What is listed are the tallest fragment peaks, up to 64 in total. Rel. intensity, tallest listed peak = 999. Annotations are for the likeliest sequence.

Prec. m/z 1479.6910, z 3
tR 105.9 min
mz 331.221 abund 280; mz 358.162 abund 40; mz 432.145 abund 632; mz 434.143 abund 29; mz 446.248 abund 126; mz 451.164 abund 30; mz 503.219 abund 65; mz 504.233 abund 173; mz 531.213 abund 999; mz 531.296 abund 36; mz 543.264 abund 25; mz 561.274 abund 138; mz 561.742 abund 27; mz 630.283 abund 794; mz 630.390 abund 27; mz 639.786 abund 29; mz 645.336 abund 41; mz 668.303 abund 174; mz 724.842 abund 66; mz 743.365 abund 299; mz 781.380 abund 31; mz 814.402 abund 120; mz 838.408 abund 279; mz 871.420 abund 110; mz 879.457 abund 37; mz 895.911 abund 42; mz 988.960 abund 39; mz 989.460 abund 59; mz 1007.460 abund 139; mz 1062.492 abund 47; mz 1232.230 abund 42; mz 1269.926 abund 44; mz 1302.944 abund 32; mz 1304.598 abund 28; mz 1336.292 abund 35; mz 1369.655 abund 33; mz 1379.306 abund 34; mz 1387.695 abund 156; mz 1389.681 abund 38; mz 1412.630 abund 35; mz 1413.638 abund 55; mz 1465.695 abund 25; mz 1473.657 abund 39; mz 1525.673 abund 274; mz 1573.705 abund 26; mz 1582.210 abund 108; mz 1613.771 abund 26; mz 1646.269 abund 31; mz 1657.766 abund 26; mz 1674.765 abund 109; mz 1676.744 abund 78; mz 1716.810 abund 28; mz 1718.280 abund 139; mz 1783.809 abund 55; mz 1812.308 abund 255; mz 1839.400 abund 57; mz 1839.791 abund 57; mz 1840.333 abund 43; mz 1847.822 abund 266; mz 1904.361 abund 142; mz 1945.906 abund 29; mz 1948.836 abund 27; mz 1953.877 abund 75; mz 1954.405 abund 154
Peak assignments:
331.221	y2
358.162	int(EEV)
432.145	b3
446.248	y3
503.219	a4
504.233	y8 2+
531.213	b4
543.264	y4-H2O
561.274	y4
561.742	y9 2+
630.283	b5
639.786	y11 2+
668.303	y12 2+
724.842	y13 2+
743.365	b6
781.380	y14 2+
814.402	b7
838.408	y15 2+
871.420	b8
895.911	y16 2+
988.960	y17 2+
989.460	y8-H2O
1007.460	y8
1062.492	y18 2+
1304.598	y22 2+
1387.695	b13
1412.630	y24 2+
1525.673	y26 2+
1573.705	y27-NH3 2+
1582.210	y27 2+
1613.771	b15
1646.269	y28 2+
1657.766	y15-H2O
1674.765	y29 2+
1718.280	y30 2+
1783.809	y31 2+
1812.308	y32 2+
Suggested sequence: (ac)-MEEVVIAGMSGKLPESENLQEFWDNLIGGVDMVTDDDRR
Certainty: 99%
Precursor mass error: -2.2 ppm | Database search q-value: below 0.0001 | Protein match: Fatty acid synthase (FASN, P49327) | Residues whose order the peaks leave open: M1-E3, P14-E15, S16-E17, N18-E21, G29-V30, M32-D35

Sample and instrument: Origin (species): Homo sapiens. Recorded for this sample: strain: HEK293; material: cell lysate; extract: GFP-Trap affinity pull-down. Proteolysis: trypsin. Peptides were fragmented with HCD and the spectra were recorded on Q Exactive HF-X.